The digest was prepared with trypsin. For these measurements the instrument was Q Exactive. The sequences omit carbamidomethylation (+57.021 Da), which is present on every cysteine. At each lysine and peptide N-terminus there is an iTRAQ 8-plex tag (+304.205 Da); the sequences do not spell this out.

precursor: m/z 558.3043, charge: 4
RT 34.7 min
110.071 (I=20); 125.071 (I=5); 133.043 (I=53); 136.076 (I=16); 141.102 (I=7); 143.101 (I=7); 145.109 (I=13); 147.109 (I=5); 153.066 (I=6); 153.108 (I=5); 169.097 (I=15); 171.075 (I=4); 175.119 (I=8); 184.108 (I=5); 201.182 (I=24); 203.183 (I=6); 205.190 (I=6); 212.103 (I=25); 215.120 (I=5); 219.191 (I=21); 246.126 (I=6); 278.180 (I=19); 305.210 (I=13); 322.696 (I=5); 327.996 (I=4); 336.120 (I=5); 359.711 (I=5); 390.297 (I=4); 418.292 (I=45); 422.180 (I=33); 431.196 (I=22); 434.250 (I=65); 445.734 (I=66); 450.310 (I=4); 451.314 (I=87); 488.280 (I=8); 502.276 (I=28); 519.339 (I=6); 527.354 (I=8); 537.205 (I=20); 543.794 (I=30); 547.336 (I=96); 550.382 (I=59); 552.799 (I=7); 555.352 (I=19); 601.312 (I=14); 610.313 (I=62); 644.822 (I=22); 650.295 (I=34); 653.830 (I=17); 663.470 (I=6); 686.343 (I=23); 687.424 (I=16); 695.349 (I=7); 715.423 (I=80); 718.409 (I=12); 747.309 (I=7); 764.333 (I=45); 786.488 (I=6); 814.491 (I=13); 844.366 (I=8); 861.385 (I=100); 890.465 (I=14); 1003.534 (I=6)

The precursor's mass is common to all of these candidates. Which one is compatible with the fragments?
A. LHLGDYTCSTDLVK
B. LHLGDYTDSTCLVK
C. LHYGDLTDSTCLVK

C, LHYGDLTDSTCLVK.

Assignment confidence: very strong
Annotation: H immonium = 110.071, C(cam) immonium = 133.043, Y immonium = 136.076, b(2)++ = 278.180, tag ion = 305.210, b(3)++ = 359.711, a(1)+ = 390.297, b(1)+ = 418.292, b(5)++ = 445.734, y(1)+ = 451.314, b(6)++ = 502.276, a(2)+ = 527.354, b(7)-H2O++ = 543.794, y(2)+ = 550.382, b(7)++ = 552.799, b(2)+ = 555.352, b(8)-H2O++ = 601.312, b(8)++ = 610.313, b(9)-H2O++ = 644.822, b(9)++ = 653.830, y(3)+ = 663.470, b(10)-H2O++ = 695.349, b(3)+ = 718.409, b(5)+ = 890.465, b(6)+ = 1003.534